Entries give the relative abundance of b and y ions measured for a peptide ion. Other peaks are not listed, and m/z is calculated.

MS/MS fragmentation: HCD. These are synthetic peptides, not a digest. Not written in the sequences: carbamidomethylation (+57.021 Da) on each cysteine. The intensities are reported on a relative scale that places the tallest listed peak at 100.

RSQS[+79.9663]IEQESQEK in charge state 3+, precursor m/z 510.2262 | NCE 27
147.113 8 y1
270.102 9 b4++
276.155 15 y2
310.648 2 y5++
326.644 3 b5++
374.677 13 y6++
391.166 7 b6++
404.214 9 y3
439.199 10 y7++
455.195 3 b7++
491.246 73 y4
519.716 3 b8++
539.197 91 b4
620.289 84 y5
652.281 44 b5
748.347 91 y6
781.324 43 b6
877.390 100 y7
909.383 9 b7
990.474 2 y8

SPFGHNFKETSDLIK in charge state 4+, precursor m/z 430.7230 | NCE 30
147.113 100 y1
185.092 30 b2
187.144 3 y3++
260.197 53 y2
263.624 3 b5++
332.160 3 b3
373.281 34 y3
444.570 18 y11+++
463.577 16 y12+++
467.266 8 y8++
488.308 31 y4
512.600 52 y13+++
522.749 4 b9++
540.800 4 y9++
544.951 41 y14+++
573.272 13 b10++
575.340 27 y5
597.822 24 y10++
616.788 3 b11++
666.351 18 y11++
674.302 18 b12++
676.388 56 y6
694.862 43 y12++
768.396 32 y13++
805.430 38 y7
933.525 9 y8
1080.594 4 y9
1194.636 8 y10

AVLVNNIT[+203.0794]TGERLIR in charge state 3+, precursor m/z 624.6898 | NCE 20
171.113 35 b2
284.197 33 b3
383.265 14 b4
497.308 1 b5
574.817 11 y8++
611.351 1 b6
631.359 8 y9++
688.381 13 y10++
724.435 2 b7
745.402 82 y11++
794.936 72 y12++
851.478 100 y13++

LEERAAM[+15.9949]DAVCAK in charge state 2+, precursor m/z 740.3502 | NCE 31
147.113 33 y1
218.150 50 y2
378.181 100 y3
466.711 17 b8++
477.249 17 y4
502.229 33 b9++
548.286 50 y5
619.287 83 y11++
932.414 50 b8
1003.451 33 b9
1102.520 67 b10
1333.588 17 b12

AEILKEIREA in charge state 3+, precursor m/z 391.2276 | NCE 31
201.087 24 b2
314.171 2 b3
373.214 27 y6++
375.199 14 y3
429.756 17 y7++
486.298 5 y8++
488.283 54 y4
541.814 10 b9++
550.819 6 y9++
617.325 100 y5
745.420 99 y6
858.504 47 y7

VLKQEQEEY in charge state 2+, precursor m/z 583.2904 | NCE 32
182.081 100 y1
213.160 29 b2
311.124 5 y2
341.255 6 b3
363.711 4 b6++
428.232 7 b7++
469.313 18 b4
492.753 4 b8++
568.225 2 y4
598.356 17 b5
726.414 16 b6
825.326 2 y6
855.457 22 b7
953.421 61 y7
984.500 15 b8
1066.505 16 y8

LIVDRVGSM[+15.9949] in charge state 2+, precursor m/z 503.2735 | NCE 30
166.053 5 y1
227.175 26 b2
253.085 3 y2
310.107 2 y3
390.189 2 y7++
409.175 1 y4
446.731 1 y8++
565.276 4 y5
597.372 2 b5
680.303 20 y6
696.440 2 b6
753.462 2 b7
779.372 100 y7
840.494 2 b8
892.456 8 y8

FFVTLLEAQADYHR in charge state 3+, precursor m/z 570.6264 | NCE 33
175.119 25 y1
238.124 3 y3++
295.144 100 b2
295.638 2 y4++
312.178 17 y2
331.156 4 y5++
394.213 7 b3
395.186 3 y6++
430.704 17 y7++
475.241 42 y3
495.225 12 y8++
551.767 36 y9++
590.268 32 y4
608.309 23 y10++
658.833 30 y11++
661.305 69 y5
708.367 23 y12++
721.428 1 b6
781.902 4 y13++
789.364 54 y6
850.471 2 b7
860.401 88 y7
989.444 86 y8
1102.528 46 y9
1215.612 10 y10
1316.659 4 y11

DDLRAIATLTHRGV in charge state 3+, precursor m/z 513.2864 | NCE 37
231.061 4 b2
234.638 14 y4++
250.627 2 b4++
285.161 17 y5++
286.145 4 b5++
331.209 13 y3
341.703 6 y6++
342.687 2 b6++
392.227 3 y7++
427.746 1 y8++
428.730 3 b8++
468.268 49 y4
500.246 11 b4
569.315 100 y5
571.283 27 b5
597.857 1 y11++
654.399 3 y12++
682.399 29 y6
684.367 24 b6
711.912 1 y13++
755.405 31 b7
783.447 15 y7
854.484 7 y8
856.452 21 b8
969.536 3 b9

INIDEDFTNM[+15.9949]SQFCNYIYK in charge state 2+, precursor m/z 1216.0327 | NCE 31
147.113 17 y1
228.134 100 b2
310.176 59 y2
341.218 10 b3
423.260 23 y3
456.245 13 b4
586.324 20 y4
700.366 20 y5
847.383 7 b7
860.397 31 y6
948.431 2 b8
1007.466 30 y7
1135.524 8 y8
1209.509 2 b10
1222.556 24 y9
1369.592 7 y10
1483.634 7 y11
1584.682 9 y12
1731.699 2 b14

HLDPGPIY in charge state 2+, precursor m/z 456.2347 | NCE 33
182.081 26 y1
251.150 13 b2
260.629 2 b5++
309.156 2 b6++
366.177 21 b3
520.251 100 b5
617.304 2 b6
730.388 8 b7